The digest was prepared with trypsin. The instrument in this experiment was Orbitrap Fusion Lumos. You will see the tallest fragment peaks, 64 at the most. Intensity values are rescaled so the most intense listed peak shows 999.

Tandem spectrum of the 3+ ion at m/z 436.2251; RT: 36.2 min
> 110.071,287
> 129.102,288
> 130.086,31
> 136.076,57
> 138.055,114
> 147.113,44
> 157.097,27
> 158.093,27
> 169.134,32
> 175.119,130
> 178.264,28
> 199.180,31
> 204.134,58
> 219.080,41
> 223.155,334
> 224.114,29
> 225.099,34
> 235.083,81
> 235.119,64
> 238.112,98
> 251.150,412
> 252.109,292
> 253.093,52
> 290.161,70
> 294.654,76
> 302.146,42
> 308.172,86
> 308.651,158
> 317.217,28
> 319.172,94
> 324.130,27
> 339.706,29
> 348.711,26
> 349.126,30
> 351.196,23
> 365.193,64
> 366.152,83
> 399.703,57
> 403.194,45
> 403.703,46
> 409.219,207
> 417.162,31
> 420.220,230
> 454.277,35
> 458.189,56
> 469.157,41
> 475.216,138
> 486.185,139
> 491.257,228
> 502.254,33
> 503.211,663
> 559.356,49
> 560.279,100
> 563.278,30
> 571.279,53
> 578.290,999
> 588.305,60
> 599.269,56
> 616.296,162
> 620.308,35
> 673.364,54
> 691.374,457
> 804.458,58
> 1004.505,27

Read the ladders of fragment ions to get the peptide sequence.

Since the precursor at m/z 436.2251 has charge 3+, its neutral mass is 1305.653 Da.

y series (read from the C-terminus; start 19.018, water plus a proton):
y1 175.119: +156.101 = R
y3 319.172: +144.053 = possibly G + S (order not shown)
y4 420.220: +101.048 = T
y5 491.257: +71.037 = A
y6 578.290: +87.033 = S
y7 691.374: +113.084 = L/I
y8 804.458: +113.084 = L/I
Difference between MH+ and the last y ion: 502.20 = a gap, left open

b-ion ladder, read starting at the N-terminus, from a single proton (1.007):
b2 252.109: +251.102 = possibly H + N (order not shown)
b3 366.152: +114.043 = N
b4 503.211: +137.059 = H
b5 616.296: +113.085 = L/I

Combined: [251.102 Da]NHLLSAT[144.053 Da]R. These steps give only the mass of each gap. L stands for leucine or isoleucine, which have the same mass.

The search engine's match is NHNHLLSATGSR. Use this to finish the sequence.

251.102: NH, 251.102 by calculation
144.053: GS, 144.053 by calculation
Whole peptide: calculated 1305.654 Da, measured 1305.653.

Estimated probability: 0.99
Interpreted peaks: 175.119 -> y(1), 319.172 -> y(3), 420.220 -> y(4), 491.257 -> y(5), 578.290 -> y(6), 691.374 -> y(7), 804.458 -> y(8), 252.109 -> b(2), 366.152 -> b(3), 503.211 -> b(4), 616.296 -> b(5), 308.651 -> b(5)²⁺, 365.193 -> b(6)²⁺, 158.093 -> y(1)-NH3, 302.146 -> y(3)-NH3, 403.194 -> y(4)-NH3, 560.279 -> y(6)-H2O, 673.364 -> y(7)-H2O, 588.305 -> y(11)-NH3²⁺, 235.083 -> b(2)-NH3, 349.126 -> b(3)-NH3, 486.185 -> b(4)-NH3, 599.269 -> b(5)-NH3, 399.703 -> b(7)-H2O²⁺, 224.114 -> a(2), 475.216 -> a(4), 223.155 -> int(HL-CO), 251.150 -> int(HL), 502.254 -> int(HNHL), 110.071 -> imm(H)